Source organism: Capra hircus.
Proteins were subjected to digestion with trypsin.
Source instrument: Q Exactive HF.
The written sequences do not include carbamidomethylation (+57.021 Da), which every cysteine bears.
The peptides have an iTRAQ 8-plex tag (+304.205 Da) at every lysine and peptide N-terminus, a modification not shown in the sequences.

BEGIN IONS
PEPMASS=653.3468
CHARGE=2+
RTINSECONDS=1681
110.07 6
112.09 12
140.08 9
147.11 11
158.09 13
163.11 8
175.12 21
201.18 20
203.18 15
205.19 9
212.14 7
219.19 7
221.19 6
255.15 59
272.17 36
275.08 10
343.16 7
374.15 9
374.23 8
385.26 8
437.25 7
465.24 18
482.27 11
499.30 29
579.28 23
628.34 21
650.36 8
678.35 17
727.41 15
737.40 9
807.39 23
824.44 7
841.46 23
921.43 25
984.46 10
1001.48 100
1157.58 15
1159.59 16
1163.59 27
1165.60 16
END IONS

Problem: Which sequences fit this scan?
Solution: CNVENLPR
Posterior probability: 0.99

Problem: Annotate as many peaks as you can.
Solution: {"y1": 175.12, "y2": 272.17, "y3": 385.26, "y4": 499.30, "y5": 628.34, "y6": 727.41, "y7": 841.46, "b1": 465.24, "b2": 579.28, "b3": 678.35, "b4": 807.39, "b5": 921.43, "y1-NH3": 158.09, "y2-NH3": 255.15, "y4-NH3": 482.27, "y7-NH3": 824.44, "a1": 437.25, "a3": 650.36, "NVE internal": 343.16, "imm(R-NH3)": 112.09}

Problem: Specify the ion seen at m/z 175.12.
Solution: At m/z 175.12: y1, corresponding to the last residue (R), charge 1+.

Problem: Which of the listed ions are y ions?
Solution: y1, y2, y3, y4, y5, y6 and y7.

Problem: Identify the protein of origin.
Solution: Golgi apparatus protein 1 (GLG1, A0A452E1H0), residues 387 to 394; the same sequence is also encoded elsewhere (other genes: 4).

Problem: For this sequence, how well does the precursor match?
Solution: Expected m/z 653.3480; deviation -1.8 ppm.